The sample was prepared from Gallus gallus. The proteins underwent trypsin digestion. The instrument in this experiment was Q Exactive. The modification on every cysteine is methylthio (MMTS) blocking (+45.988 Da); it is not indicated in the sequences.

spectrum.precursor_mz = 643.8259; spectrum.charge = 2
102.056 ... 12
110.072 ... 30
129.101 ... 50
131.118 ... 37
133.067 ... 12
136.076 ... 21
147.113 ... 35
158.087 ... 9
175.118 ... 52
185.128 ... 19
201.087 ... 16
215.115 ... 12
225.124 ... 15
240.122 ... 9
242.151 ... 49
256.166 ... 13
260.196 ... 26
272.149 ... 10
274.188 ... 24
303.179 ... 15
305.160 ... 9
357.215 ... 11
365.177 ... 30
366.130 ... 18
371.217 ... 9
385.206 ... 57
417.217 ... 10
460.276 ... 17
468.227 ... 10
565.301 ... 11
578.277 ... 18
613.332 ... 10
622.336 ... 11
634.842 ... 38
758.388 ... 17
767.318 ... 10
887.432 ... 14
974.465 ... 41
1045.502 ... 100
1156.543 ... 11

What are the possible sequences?
LQASENNLQNR (confidence 99%)

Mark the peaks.
102.056	E immonium
175.118	y1
225.124	b2-NH3
242.151	b2
417.217	y3
578.277	y10-H2O 2+
758.388	y6
887.432	y7
974.465	y8
1045.502	y9
1156.543	y10-NH3

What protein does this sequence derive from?
TBC1 domain family member 1 (TBC1D1, A0A8V0YRV2), residues 855 to 865.

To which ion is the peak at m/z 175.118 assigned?
The m/z 175.118 peak is y1, meaning the last residue (R), charge 1+.

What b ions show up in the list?
b2.